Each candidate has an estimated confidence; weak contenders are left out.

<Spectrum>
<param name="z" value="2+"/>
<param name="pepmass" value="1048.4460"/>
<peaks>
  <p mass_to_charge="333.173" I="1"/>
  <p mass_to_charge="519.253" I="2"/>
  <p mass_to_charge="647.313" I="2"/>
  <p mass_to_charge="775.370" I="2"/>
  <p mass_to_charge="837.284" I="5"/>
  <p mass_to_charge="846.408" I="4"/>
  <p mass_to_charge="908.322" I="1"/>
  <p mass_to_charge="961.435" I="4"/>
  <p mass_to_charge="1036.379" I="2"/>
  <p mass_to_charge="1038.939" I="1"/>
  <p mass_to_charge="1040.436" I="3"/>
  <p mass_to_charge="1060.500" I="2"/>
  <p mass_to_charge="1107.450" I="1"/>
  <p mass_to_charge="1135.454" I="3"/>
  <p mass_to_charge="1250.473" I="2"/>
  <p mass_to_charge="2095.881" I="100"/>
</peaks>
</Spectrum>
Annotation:
mz,ion
333.173,y3 +ADK
519.253,y4 +W
647.313,y5 +Q
775.370,y6 +Q
846.408,y7 +A
1250.473,b10
837.284,b6-H2O
908.322,b7-H2O
1036.379,b8-H2O
1135.454,b9-H2O
2095.881,prec
Suggested sequence: M[Oxidation]EWNYDAQVN[Ammonia-loss]AQQWADK - 40%; else another sequence or form - 60%

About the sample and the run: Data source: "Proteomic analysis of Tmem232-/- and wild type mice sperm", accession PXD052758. The sample was sourced from Mus musculus. Sample conditions: material: sperm from caudal epididymis; time: 8 weeks old; multiplexed genotypes: Tmem232 knockout and wild type. Proteins were subjected to digestion with trypsin. These spectra were measured on timsTOF Pro. Note that fragments of known charge are reported as if singly charged.